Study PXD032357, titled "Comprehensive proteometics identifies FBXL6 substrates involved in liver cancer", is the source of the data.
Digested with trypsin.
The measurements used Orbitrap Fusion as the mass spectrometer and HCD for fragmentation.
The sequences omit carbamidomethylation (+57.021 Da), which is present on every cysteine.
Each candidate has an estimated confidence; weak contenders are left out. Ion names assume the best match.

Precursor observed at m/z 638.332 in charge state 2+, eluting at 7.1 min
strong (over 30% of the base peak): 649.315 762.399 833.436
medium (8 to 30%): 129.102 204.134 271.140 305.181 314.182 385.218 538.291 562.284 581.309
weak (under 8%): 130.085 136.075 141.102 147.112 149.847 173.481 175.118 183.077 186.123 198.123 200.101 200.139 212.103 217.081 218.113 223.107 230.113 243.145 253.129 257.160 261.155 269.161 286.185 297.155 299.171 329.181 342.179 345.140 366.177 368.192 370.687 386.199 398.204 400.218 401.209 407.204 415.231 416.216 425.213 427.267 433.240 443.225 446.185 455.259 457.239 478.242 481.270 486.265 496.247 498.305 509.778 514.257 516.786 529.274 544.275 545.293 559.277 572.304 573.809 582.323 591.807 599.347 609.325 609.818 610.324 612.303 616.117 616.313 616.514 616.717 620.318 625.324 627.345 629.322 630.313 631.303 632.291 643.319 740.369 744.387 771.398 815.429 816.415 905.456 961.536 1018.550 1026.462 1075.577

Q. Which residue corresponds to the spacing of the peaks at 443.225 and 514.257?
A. The difference is 71.032, which corresponds to alanine (A), residue mass 71.037.

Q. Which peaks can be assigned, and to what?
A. 147.11: y1 +K | 204.13: y2 +G | 305.18: y3 +T | 433.24: y4 +Q | 562.28: y5 +E | 649.32: y6 +S | 762.40: y7 +I | 833.44: y8 +A | 1075.58: y9 +K(gg) | 538.29: y9 2+ | 573.81: y10 2+ +A | 443.23: b3 +(ac)-SAK(gg) | 514.26: b4 +A | 627.35: b5 +I | 129.10: y1-H2O | 130.09: y1-NH3 | 186.12: y2-H2O | 416.22: y4-NH3 | 544.28: y5-H2O | 631.30: y6-H2O | 632.29: y6-NH3 | 744.39: y7-H2O | 815.43: y8-H2O | 816.42: y8-NH3 | 183.08: b2-H2O | 425.21: b3-H2O | 496.25: b4-H2O | 610.32: b5-NH3 | 415.23: a3 | 486.27: a4 | 599.35: a5 | 629.32: precursor-H2O 2+ | 212.10: int. QT-H2O | 217.08: int. SE | 230.11: int. QT | 286.19: int. AK(gg)-CO | 314.18: int. AK(gg) | 345.14: int. SEQ | 385.22: int. AK(gg)A | 427.27: int. K(gg)AI | 446.19: int. SEQT | 498.31: int. AK(gg)AI

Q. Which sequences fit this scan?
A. (ac)-SAK(gg)AISEQTGK
Confidence: 99%

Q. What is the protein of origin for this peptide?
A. ATP-citrate synthase (Acly, Q91V92), residues 2 to 12.

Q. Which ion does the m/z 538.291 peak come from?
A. Identity of m/z 538.291: y9 2+ - the last 9 residues (KAISEQTGK), charge 2+.